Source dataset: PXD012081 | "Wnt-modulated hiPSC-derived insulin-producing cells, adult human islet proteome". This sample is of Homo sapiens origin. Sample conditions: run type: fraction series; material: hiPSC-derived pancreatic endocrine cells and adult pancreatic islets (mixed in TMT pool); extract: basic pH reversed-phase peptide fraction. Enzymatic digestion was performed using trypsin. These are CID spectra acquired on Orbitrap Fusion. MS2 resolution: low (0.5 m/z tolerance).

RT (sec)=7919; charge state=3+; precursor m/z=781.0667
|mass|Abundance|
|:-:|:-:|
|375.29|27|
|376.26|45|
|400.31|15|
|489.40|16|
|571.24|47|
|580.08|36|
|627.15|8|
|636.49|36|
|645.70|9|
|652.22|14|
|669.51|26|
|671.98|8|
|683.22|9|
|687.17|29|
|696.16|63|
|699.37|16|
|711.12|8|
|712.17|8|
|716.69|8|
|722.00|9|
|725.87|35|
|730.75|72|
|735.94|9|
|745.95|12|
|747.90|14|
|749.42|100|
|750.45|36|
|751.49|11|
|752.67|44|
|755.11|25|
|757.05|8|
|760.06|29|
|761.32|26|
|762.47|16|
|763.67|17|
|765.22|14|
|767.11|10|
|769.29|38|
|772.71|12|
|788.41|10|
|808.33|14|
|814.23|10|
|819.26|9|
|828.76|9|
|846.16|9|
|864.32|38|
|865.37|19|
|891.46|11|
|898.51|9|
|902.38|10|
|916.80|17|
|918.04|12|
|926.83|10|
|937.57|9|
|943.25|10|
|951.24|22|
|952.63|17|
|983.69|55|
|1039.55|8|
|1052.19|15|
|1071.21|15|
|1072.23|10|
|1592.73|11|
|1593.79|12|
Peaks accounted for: 376.26 (y1 +K[+229.1629]); 489.40 (y2 +I); 652.22 (y3 +Y); 749.42 (y4 +P); 375.29 (y4(2+)); 864.32 (y5 +D); 951.24 (y6 +S); 400.31 (b2 +[+229.1629]-GL); 699.37 (b5 +PAM); 814.23 (b6 +D); 943.25 (b7 +E); 580.08 (b9(2+) +QS); 645.70 (b10(2+) +M); 696.16 (b11(2+) +T); 1592.73 (b13 +SD); 926.83 (b15(2+) +PY); 983.69 (b16(2+) +I); 750.45 (y4 iso1); 865.37 (y5 iso1); 1593.79 (b13 iso1)
Best candidate: [+229.1629]-GLPAMDEQSMTSDPYIK[+229.1629] (almost certain)
Elemental formula: C96[13C]8H167N21[15N]2O33S2
Precursor mass error: +1.5 ppm
Bonds covered: 12 of 16
Source protein: Synaptotagmin-4 (SYT4, Q9H2B2)
Position in protein: 179-195
Organism: Homo sapiens
Precursor neutral mass: 2340.178 Da